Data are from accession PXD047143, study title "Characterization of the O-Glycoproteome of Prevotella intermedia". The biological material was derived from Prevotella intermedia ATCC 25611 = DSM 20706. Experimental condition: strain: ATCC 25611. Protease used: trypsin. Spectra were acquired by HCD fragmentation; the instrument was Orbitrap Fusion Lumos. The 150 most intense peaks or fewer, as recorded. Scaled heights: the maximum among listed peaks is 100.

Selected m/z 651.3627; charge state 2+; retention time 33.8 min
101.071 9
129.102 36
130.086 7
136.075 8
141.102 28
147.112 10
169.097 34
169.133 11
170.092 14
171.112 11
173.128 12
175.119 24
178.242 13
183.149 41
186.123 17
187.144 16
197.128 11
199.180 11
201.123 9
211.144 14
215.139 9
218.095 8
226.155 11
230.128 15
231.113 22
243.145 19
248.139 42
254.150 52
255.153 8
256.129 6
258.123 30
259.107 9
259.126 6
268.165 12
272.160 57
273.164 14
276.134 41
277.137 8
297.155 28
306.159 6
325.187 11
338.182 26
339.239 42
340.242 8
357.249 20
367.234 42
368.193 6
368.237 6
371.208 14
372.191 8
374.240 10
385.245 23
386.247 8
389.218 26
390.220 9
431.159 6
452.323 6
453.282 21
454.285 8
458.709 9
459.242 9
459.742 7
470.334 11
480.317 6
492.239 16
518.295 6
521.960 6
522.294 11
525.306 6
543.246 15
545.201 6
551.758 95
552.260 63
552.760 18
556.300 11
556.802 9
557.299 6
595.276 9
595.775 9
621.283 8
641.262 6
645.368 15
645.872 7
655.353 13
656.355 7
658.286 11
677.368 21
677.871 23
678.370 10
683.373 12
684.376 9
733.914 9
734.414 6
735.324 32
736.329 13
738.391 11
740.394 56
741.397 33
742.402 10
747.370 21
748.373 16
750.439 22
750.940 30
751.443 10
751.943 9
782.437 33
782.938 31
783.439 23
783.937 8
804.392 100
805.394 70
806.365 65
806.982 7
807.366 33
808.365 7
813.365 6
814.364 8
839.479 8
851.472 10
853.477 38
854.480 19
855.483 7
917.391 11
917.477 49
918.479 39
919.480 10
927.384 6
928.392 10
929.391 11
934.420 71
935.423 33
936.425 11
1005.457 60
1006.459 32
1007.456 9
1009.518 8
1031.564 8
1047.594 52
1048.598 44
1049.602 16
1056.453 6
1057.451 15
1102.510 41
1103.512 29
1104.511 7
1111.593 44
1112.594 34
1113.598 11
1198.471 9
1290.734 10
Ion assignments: 147.112 = y1, 374.240 = y3, 747.370 = y6, 804.392 = y7, 917.477 = y8, 459.242 = y8^2+, 171.112 = b2, 272.160 = b3, 385.245 = b4, 129.102 = y1-H2O, 130.086 = y1-NH3, 683.373 = y6-CH4SO, 740.394 = y7-CH4SO, 853.477 = y8-CH4SO, 254.150 = b3-H2O, 367.234 = b4-H2O, 480.317 = b5-H2O, 357.249 = a4, 255.153 = b3-H2O 13C, 273.164 = b3 13C, 368.237 = b4-H2O 13C, 386.247 = b4 13C, 459.742 = y8^2+ 13C, 684.376 = y6-CH4SO 13C, 741.397 = y7-CH4SO 13C, 742.402 = y7-CH4SO 13C2, 748.373 = y6 13C, 805.394 = y7 13C, 854.480 = y8-CH4SO 13C, 855.483 = y8-CH4SO 13C2, 918.479 = y8 13C, 919.480 = y8 13C2
Putative peptide: LGTIIGPM[Oxidation]ENIK - firm, 99%
Residues the ladder does not order: L1-G2, P7-E9, N10-I11